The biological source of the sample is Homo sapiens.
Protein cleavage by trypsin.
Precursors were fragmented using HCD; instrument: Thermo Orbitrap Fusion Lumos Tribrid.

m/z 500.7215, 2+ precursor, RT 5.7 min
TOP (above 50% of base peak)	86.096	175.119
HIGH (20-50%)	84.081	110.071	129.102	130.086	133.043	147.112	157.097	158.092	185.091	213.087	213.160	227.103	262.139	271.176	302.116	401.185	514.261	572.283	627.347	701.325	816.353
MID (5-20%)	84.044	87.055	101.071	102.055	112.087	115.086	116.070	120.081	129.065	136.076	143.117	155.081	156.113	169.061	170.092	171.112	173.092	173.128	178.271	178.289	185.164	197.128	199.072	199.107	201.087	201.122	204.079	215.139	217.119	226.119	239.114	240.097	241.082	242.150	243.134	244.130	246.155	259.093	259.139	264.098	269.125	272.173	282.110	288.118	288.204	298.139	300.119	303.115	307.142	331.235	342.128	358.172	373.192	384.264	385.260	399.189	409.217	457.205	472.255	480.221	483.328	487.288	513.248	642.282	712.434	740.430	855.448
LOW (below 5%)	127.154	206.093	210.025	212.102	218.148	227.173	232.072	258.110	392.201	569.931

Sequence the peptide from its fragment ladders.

The 2+ precursor at m/z 500.7215 corresponds to a neutral mass of 999.428 Da.

y series, read from the C-terminus, starting from water plus a proton (19.018):
y1 175.119: +156.101 = R
y2 246.155: +71.036 = A
y3 409.217: +163.062 = Y
y4 572.283: +163.066 = Y
y5 701.325: +129.042 = E
y6 816.353: +115.028 = D
From the final y ion to the full peptide (MH+): 184.08 = a gap (could be P + S, in either order)

The b series is read from the N-terminus and starts from a proton (1.007):
b2 185.091: +184.084 = a gap (could be P + S, in either order)
b3 300.119: +115.028 = D

The steps fix [gap 184.084]DEYYAR, where a mass stands for residues that they leave open.

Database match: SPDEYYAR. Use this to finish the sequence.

184.084 Da is SP, whose residues add up to 184.085.
Its calculated mass is 999.430 Da, and the precursor gives 999.428.

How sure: almost certain, 99%
Fragment annotation:
y1	175.12
y2	246.16
y3	409.22
y4	572.28
y5	701.33
y6	816.35
y7²⁺	457.21
b2	185.09
b3	300.12
y1-NH3	158.09
b3-H2O	282.11
a2	157.10
internal PDE	342.13
imm(E-H2O)	84.04
imm(E)	102.06
imm(R-NH3)	112.09
imm(Y)	136.08